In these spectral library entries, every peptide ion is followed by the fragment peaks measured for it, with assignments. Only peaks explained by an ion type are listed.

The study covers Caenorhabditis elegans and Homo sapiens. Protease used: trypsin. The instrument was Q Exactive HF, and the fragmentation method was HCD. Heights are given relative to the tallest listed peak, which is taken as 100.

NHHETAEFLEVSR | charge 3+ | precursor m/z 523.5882
110.071, 46 "imm(H)"; 120.081, 100 "imm(F)";
158.093, 8 "y1-NH3"; 175.119, 36 "y1";
245.127, 8 "y2-NH3"; 252.109, 7 "b2";
262.147, 9 "y2"; 301.127, 5 "b5-H2O²⁺";
310.134, 10 "b5²⁺"; 336.645, 7 "b6-H2O²⁺";
344.194, 7 "y3-NH3"; 361.219, 19 "y3";
389.170, 10 "b3"; 410.172, 10 "b7²⁺";
461.239, 15 "int AEFL"; 490.261, 26 "y4";
603.348, 20 "y5"; 750.412, 15 "y6";
819.341, 12 "b7"
Probability correct: 0.99

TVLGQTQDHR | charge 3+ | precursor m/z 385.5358
84.045, 12 "imm(Q-NH3)"; 86.097, 49 "imm(L/I)";
88.040, 3 "imm(D)"; 101.071, 27 "imm(Q)";
110.072, 5 "imm(H)"; 112.087, 3 "imm(R-NH3)";
143.118, 4 "int LG-CO"; 156.593, 2 "y2²⁺";
157.110, 2 "y1-H2O"; 158.093, 5 "y1-NH3";
171.113, 6 "int LG"; 173.129, 100 "a2";
175.119, 76 "y1"; 183.113, 2 "b2-H2O";
186.088, 8 "int GQ"; 201.123, 17 "b2";
212.103, 2 "int QT-H2O"; 230.113, 2 "int QT";
299.173, 3 "int LGQ"; 312.178, 43 "y2";
319.657, 2 "y5-H2O²⁺"; 383.685, 4 "y6-H2O²⁺";
412.195, 2 "y7-H2O²⁺"; 412.691, 2 "y7-NH3²⁺";
421.200, 8 "y7²⁺"; 427.207, 6 "y3";
477.739, 3 "y8²⁺"; 555.264, 7 "y4";
656.315, 17 "y5"; 824.372, 3 "y7-NH3";
841.397, 10 "y7"
Probability correct: 0.99